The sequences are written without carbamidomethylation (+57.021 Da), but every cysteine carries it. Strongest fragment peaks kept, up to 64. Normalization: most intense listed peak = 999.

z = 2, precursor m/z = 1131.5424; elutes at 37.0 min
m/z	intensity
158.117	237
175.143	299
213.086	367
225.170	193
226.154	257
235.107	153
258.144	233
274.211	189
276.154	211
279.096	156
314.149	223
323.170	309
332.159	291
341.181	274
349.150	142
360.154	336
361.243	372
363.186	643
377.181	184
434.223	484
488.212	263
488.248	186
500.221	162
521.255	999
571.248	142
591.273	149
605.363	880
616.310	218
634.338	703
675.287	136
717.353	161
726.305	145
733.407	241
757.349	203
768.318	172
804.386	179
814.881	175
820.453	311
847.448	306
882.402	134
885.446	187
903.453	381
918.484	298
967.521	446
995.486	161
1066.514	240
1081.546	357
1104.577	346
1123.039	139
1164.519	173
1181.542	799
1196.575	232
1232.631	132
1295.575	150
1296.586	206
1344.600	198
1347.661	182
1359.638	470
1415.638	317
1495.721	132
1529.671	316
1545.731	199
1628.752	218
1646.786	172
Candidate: KPDFQTSVYDYANVLSASEK, 99%
Modifications: none | Elemental formula: C101H152N24O35 | Calculated mass: 2261.0852 Da | Mass error: -6.6 ppm | Intensity explained: 67% | Cleavages seen: 17 of 19 | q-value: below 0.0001 | Residues whose order the peaks leave open: K1-P2, E19-K20
Annotation: 276.154 -> y2, 363.186 -> y3, 434.223 -> y4, 521.255 -> y5, 634.338 -> y6, 733.407 -> y7, 847.448 -> y8, 918.484 -> y9, 1081.546 -> y10, 1196.575 -> y11, 1359.638 -> y12, 1545.731 -> y14, 1646.786 -> y15, 226.154 -> b2, 341.181 -> b3, 488.248 -> b4, 616.310 -> b5, 717.353 -> b6, 804.386 -> b7, 903.453 -> b8, 1066.514 -> b9, 1181.542 -> b10, 591.273 -> b10++, 1344.600 -> b11, 1415.638 -> b12, 1529.671 -> b13, 1628.752 -> b14, 814.881 -> b14++, 258.144 -> y2-H2O, 323.170 -> b3-H2O, 885.446 -> b8-H2O, 1164.519 -> b10-NH3, 1123.039 -> prec-NH3++, 213.086 -> int. PD, 235.107 -> int. YA, 279.096 -> int. YD, 349.150 -> int. YAN, 360.154 -> int. PDF, 377.181 -> int. FQT, 488.212 -> int. PDFQ

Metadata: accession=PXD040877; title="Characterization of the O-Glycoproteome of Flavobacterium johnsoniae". Organism: Flavobacterium johnsoniae UW101. Experimental condition: strain: UW101; material: soluble fraction; extract: SDS-PAGE gel bands, trypsin digest. The proteins had been digested by trypsin. The mass spectrometer used for acquisition was Orbitrap Fusion Lumos.